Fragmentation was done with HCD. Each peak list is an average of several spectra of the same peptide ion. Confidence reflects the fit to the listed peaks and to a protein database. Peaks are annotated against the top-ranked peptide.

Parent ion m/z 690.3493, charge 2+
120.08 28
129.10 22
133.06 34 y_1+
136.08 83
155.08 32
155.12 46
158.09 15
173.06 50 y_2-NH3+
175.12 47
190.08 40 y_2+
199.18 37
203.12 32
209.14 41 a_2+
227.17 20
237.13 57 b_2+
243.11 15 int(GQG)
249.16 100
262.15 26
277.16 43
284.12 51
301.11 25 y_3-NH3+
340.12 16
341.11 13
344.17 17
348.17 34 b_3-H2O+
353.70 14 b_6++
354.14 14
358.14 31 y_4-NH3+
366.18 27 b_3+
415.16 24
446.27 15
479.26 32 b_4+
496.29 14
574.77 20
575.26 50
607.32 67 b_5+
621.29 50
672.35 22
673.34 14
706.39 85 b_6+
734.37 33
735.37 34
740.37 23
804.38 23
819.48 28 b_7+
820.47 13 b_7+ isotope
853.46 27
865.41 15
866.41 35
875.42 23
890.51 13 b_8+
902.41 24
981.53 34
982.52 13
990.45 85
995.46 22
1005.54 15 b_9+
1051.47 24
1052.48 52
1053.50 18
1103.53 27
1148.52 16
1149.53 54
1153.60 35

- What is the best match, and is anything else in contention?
  1. HVEIQVLADGQGN (secure)

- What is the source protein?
  Biotin carboxylase (accC, P24182), residues 209 to 221.